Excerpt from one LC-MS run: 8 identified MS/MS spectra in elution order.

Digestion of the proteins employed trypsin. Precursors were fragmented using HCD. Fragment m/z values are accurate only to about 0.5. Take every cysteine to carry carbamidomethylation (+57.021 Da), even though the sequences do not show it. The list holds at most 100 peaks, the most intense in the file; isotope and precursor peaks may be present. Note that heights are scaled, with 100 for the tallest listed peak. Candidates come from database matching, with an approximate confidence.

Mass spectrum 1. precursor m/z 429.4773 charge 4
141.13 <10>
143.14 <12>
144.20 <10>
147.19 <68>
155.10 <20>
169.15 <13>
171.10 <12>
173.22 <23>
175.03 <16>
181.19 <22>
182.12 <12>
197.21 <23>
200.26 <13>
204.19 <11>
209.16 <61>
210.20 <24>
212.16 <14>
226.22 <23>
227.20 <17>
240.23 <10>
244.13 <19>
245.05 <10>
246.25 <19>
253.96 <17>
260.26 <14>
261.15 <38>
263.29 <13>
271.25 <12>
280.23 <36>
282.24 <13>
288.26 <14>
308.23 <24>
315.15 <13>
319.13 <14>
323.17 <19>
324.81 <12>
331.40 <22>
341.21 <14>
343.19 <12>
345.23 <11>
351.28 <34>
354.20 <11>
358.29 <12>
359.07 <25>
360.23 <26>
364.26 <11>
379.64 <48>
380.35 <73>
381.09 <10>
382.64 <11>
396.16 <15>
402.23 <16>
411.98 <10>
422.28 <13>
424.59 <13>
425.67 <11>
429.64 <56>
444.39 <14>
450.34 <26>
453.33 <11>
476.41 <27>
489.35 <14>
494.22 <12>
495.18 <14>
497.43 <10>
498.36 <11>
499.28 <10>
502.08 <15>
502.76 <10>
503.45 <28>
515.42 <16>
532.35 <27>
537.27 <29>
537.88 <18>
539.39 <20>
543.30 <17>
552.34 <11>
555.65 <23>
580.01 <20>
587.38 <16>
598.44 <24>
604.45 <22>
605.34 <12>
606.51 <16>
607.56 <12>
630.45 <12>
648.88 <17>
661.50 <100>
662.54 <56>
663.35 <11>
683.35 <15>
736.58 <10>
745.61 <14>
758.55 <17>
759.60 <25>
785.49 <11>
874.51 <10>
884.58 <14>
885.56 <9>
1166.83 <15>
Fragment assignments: y1 +K = 147.19, y2 +L = 260.26, y3 +A = 331.40, y4 +A = 402.23, y5 +T = 503.45, y8 +EDH = 884.58, y10(2+) +PQ = 555.65, b2 +AA = 143.14, b4 +AH = 351.28, b5 +V = 450.34, b7 +VG = 606.51, y8+i = 885.56
Best match: AAAHVVGPQEDHTAALK
ID confidence: secure, 99%
Could also be: none found
PTMs: none
Calculated monoisotopic mass: 1713.8798 Da
Source protein: 3-hydroxyisobutyrate dehydrogenase (DR_0499, Q9RX16)

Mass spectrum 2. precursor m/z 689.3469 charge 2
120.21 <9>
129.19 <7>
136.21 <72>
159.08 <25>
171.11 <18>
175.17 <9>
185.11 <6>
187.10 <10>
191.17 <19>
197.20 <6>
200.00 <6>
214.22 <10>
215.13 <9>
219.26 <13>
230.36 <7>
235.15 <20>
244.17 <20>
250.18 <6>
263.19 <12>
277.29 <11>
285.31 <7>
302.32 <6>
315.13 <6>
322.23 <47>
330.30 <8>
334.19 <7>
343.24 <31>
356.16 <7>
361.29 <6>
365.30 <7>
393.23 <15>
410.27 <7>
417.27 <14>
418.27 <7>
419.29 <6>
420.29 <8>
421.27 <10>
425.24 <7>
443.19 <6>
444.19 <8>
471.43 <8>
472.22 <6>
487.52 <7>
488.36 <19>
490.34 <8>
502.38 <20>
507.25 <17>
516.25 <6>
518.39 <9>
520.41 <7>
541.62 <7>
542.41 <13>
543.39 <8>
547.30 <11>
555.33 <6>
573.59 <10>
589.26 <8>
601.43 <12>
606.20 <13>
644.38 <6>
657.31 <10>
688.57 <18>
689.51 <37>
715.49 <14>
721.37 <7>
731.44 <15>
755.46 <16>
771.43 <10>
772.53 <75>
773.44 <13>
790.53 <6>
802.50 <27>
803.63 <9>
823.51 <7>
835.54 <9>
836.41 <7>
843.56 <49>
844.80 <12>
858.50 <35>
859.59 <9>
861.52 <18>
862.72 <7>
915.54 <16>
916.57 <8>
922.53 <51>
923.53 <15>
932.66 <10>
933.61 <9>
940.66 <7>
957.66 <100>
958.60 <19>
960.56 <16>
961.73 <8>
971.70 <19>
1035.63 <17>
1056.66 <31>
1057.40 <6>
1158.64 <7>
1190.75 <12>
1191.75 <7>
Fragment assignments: y1 +R = 175.17, y3 +NQ = 417.27, y4 +A = 488.36, y5 +L = 601.43, y6 +N = 715.49, y7 +G = 772.53, y8 +A = 843.56, y9 +N = 957.66, y10 +V = 1056.66, b2 +SA = 159.08, b3 +Y = 322.23, b4 +V = 421.27, y2-H2O = 285.31, y7-NH3 = 755.46, b5-NH3 = 518.39, b6-NH3 = 589.26, a4 = 393.23, a5 = 507.25, imm. Y = 136.21, y7+i = 773.44, y9+i = 958.60
Best match: SAYVNAGNLANQR
ID confidence: secure, 99%
Could also be: none found
PTMs: none
Calculated monoisotopic mass: 1376.6797 Da
Source protein: Hexagonally packed intermediate-layer surface protein (hpi, P56867)

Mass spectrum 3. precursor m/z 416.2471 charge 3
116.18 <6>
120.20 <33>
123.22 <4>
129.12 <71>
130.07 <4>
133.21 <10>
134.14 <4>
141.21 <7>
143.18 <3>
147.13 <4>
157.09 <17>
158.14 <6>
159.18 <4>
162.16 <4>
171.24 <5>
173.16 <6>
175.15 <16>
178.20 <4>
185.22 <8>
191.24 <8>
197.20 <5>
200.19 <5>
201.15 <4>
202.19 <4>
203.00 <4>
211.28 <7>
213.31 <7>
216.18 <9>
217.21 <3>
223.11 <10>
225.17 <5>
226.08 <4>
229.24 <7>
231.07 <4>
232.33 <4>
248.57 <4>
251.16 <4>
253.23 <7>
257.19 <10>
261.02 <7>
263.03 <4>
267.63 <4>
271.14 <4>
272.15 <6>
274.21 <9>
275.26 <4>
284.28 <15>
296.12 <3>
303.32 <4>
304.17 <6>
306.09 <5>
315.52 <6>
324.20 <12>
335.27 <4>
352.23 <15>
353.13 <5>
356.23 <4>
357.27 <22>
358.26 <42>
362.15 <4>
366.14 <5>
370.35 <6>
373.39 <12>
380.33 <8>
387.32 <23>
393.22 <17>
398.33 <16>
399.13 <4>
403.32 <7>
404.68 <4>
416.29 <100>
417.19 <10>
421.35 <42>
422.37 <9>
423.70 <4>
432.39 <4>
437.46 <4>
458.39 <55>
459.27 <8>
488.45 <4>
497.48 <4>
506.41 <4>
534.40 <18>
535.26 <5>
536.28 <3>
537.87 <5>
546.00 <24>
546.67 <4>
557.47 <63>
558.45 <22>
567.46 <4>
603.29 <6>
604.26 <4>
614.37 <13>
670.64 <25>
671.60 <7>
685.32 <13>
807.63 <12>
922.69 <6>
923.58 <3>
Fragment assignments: y1 +R = 175.15, y2 +V = 274.21, y3 +I = 387.32, y4 +A = 458.39, y5 +V = 557.47, y6 +I = 670.64, y7 +H = 807.63, y8 +D = 922.69, y9(2+) +A = 497.48, y10(2+) +P = 546.00, y2-NH3 = 257.19, y3-NH3 = 370.35, a2 = 129.12, b2 or y1-H2O = 157.09, y4+i = 459.27, y5+i = 558.45, y6+i = 671.60, y8+i = 923.58
Best match: GVPADHIVAIVR
ID confidence: secure, 99%
Could also be: none found
PTMs: none
Calculated monoisotopic mass: 1245.7194 Da
Source protein: NAD(P)-binding domain-containing protein (DR_0011, Q9RYD9)

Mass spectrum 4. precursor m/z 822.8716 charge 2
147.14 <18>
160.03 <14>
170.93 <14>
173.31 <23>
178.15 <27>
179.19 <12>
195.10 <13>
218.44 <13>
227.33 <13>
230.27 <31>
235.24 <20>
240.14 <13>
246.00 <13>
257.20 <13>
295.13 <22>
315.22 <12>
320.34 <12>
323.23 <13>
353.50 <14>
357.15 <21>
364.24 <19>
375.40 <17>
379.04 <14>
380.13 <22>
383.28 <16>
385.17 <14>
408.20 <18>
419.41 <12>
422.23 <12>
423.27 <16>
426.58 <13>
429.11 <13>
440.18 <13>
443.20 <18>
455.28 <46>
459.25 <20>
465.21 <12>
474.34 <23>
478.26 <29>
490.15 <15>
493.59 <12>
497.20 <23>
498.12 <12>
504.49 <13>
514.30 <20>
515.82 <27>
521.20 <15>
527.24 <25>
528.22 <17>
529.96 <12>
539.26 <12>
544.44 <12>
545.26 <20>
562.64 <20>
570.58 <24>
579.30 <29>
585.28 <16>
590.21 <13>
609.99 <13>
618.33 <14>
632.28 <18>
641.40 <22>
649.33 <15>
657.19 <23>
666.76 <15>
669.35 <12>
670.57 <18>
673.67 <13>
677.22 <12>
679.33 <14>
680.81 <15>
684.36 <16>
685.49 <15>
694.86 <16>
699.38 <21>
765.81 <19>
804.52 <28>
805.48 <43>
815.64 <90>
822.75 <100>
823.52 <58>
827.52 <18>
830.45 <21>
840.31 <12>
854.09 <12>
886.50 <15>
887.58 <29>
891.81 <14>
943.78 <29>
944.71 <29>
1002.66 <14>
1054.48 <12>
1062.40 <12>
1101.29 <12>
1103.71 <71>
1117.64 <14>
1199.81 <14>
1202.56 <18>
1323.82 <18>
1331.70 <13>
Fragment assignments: y7 = 815.64, y8 +A = 886.50, y9 +G = 943.78, y10 +C = 1103.71, y12 +GY = 1323.82, b8 = 830.45, b6-H2O = 684.36, a2 = 147.14, a5 = 514.30
Best match: SSM[+15.9949]GYCGAPDLTTLR
ID confidence: probable, 90%
Could also be: none found
PTMs: oxidation on M3
Calculated monoisotopic mass: 1643.7283 Da
Source protein: Inosine-5'-monophosphate dehydrogenase (guaB, Q9RT87)

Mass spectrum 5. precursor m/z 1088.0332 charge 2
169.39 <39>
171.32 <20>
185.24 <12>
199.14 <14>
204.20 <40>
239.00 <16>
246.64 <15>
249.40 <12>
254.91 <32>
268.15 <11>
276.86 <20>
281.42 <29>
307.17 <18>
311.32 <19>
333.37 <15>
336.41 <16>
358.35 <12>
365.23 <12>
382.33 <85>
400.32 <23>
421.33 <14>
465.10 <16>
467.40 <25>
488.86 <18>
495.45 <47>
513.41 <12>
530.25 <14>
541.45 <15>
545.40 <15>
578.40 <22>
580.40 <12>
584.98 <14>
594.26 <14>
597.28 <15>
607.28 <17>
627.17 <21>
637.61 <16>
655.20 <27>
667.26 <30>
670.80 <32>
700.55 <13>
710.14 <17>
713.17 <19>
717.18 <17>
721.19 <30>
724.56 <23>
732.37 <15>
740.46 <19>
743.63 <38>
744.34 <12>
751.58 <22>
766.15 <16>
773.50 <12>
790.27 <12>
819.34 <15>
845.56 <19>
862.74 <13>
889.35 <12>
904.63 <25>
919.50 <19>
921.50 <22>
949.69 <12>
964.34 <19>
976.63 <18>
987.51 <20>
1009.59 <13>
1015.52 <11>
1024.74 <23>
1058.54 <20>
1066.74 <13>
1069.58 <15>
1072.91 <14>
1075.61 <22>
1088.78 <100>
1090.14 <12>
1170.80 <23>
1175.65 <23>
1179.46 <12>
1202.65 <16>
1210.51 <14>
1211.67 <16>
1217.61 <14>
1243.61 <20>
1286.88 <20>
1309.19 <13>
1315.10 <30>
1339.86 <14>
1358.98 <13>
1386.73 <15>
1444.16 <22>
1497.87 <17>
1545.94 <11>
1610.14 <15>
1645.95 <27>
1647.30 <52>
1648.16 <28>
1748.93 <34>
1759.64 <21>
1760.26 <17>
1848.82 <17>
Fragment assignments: y6 = 743.63, y10 = 1170.80, y12 +SG = 1315.10, y15 +TTE = 1645.95, b6 = 530.25, b8 +TT = 732.37, b13 = 1217.61, b5-NH3 = 400.32, b6-NH3 = 513.41, b11-H2O = 987.51, b14-H2O = 1286.88
Best match: SGNGTITTESGVLSQAQYSFK
ID confidence: probable, 90%
Could also be: none found
PTMs: none
Calculated monoisotopic mass: 2174.0491 Da
Source protein: Osmotically inducible protein C (DR_1538, Q9RU56)

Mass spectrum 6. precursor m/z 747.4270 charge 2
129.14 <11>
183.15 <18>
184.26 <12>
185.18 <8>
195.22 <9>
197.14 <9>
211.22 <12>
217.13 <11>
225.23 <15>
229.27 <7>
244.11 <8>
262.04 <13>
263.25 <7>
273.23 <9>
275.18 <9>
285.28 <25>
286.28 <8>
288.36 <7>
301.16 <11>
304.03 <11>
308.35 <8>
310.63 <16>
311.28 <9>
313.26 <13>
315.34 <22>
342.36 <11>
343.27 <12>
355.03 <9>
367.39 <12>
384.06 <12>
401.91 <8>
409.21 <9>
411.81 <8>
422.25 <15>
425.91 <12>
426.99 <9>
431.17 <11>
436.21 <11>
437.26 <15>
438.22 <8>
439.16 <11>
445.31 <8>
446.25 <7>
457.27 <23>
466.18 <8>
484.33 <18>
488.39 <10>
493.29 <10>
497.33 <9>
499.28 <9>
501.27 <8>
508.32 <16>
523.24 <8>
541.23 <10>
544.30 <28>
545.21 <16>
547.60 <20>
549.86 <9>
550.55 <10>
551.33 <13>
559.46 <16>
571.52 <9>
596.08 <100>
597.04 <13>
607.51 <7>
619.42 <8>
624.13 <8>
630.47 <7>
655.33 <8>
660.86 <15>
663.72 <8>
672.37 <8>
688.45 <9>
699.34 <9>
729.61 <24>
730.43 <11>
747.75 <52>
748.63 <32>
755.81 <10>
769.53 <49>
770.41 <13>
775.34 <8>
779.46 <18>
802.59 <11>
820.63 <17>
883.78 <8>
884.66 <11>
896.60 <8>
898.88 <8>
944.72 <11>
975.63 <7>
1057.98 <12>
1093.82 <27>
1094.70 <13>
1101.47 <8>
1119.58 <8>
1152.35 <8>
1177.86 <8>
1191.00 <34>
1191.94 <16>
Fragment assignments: y5 = 559.46, y6 +L = 672.37, y7 +P = 769.53, y8 +N = 883.78, y10 +PI = 1093.82, y10(2+) = 547.60, y11 +P = 1191.00, y11(2+) = 596.08, b11 = 1119.58, y4-NH3 = 445.31, a2 = 129.14, y7+i = 770.41, y10+i = 1094.70, y11+i = 1191.94
Best match: GVFPPINPLPSLSR
ID confidence: secure, 99%
Could also be: none found
PTMs: none
Calculated monoisotopic mass: 1492.8402 Da
Source protein: V-type ATP synthase beta chain (atpB, Q9RWG7)

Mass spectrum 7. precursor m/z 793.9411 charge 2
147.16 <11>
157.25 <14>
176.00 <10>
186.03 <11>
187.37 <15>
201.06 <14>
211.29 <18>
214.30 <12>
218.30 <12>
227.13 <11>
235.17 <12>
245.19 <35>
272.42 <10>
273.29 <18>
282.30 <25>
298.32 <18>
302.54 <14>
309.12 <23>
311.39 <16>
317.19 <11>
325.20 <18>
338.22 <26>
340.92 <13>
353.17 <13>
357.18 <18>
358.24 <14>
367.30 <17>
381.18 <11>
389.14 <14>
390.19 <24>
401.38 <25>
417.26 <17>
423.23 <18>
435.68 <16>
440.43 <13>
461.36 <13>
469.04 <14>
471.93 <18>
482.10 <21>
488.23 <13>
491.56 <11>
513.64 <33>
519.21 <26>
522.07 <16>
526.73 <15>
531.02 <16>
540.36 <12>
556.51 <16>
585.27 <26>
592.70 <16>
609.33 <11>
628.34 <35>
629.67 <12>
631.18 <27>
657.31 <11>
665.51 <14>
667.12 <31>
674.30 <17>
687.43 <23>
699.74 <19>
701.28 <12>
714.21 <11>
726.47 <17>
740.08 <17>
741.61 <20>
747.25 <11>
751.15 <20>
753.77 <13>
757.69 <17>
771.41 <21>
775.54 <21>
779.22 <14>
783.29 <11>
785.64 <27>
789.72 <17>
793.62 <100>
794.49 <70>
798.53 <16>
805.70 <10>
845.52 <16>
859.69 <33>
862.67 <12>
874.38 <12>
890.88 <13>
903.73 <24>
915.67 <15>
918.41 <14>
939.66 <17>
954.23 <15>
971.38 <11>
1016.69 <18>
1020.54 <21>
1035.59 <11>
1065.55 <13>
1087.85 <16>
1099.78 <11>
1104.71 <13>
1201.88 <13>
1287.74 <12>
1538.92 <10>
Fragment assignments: y1 +K = 147.16, y4 +AAT = 390.19, y7 +AII = 687.43, y9 +SE = 903.73, y10 +L = 1016.69, y11 +A = 1087.85, y12 +N = 1201.88, b3 +SQG = 273.29, b8 = 771.41, b10 +EA = 971.38, a3 = 245.19
Best match: SQGLNALSEAIIAATK
ID confidence: secure, 98%
Could also be: none found
PTMs: none
Calculated monoisotopic mass: 1585.8675 Da

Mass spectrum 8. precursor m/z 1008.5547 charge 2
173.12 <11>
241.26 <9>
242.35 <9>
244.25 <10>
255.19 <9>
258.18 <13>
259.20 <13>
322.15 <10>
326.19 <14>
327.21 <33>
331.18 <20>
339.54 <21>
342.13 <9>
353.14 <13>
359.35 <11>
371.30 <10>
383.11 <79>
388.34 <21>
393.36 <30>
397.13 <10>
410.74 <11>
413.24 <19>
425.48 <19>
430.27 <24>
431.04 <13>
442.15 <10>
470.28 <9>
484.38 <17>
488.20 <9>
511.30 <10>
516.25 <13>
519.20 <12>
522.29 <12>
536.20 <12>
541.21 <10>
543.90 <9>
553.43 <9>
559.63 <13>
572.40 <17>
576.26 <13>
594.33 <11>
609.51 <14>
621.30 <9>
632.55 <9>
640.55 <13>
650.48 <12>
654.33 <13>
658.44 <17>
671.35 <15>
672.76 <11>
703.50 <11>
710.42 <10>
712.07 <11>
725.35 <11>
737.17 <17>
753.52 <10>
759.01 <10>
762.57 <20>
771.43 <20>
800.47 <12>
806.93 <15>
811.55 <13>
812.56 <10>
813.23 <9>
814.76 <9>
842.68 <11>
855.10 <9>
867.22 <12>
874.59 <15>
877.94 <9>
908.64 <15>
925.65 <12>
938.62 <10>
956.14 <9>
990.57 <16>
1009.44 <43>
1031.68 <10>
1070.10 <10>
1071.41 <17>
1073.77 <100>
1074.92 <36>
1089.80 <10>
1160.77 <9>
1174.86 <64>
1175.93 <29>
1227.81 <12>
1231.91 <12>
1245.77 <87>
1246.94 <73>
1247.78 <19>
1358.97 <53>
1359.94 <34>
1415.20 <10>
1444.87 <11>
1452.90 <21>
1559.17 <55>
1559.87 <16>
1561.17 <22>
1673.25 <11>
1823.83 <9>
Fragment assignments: y2 +FR = 322.15, y6 = 762.57, y9 +PVD = 1073.77, y10 +T = 1174.86, y11 +A = 1245.77, y12 +I = 1358.97, y14 +AE = 1559.17, b3 +AVS = 258.18, b7 = 658.44, b8 +I = 771.43, b9 +A = 842.68, y5-NH3 = 632.55, y11-H2O = 1227.81, b4-H2O = 327.21, b6-H2O = 511.30, b7-H2O = 640.55, b8-H2O = 753.52, b10-H2O = 925.65, y9+i = 1074.92, y10+i = 1175.93, y11+i = 1246.94, y12+i = 1359.94
Best match: AVSSLAEIATPVDIVEVFR
ID confidence: secure, 99%
Could also be: none found
PTMs: none
Calculated monoisotopic mass: 2015.0939 Da
Source protein: CoA-binding domain-containing protein (DR_0556, Q9RWV9)